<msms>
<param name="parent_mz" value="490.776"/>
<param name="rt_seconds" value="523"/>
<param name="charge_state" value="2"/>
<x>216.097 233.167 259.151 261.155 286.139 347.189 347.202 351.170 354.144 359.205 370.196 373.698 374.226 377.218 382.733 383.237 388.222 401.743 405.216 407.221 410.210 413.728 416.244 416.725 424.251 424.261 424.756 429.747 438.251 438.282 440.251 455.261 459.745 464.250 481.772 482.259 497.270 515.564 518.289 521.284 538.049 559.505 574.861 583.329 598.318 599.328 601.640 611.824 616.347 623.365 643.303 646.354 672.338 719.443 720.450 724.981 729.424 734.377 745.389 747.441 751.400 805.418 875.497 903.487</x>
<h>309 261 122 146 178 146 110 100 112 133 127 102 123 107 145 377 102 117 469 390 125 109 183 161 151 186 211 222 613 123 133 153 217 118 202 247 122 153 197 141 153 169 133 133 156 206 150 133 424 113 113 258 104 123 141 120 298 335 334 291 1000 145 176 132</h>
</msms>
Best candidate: TKEKFLQS
Confidence in the match: 99%
PTMs: none; Matched intensity: 40%; Bonds covered: 5 of 7; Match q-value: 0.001; Protein match: Seminal vesicle secretory protein 4 (Svs4, P18419); Protein positions: 24-31; Observed mass: 979.537 Da; Stretches of unproven order: E3-F5
Assignments:
* 751.400 = y6
* 438.251 = b7^2
* 405.216 = internal EKF
* 616.347 = b5-H2O
* 734.377 = y6-NH3
* 216.097 = y2-H2O
* 729.424 = b6-H2O
* 747.441 = b6
* 482.259 = precursor-NH3^2
* 429.747 = b7-NH3^2
* 481.772 = precursor-H2O^2
* 875.497 = b7
* 347.189 = y3
* 440.251 = y7^2
* 374.226 = b6^2
* 719.443 = a6

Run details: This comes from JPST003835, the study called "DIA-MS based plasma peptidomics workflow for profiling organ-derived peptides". The sample derives from Mus musculus. Undigested sample; no protease applied. Mass spectrometer used: timsTOF HT.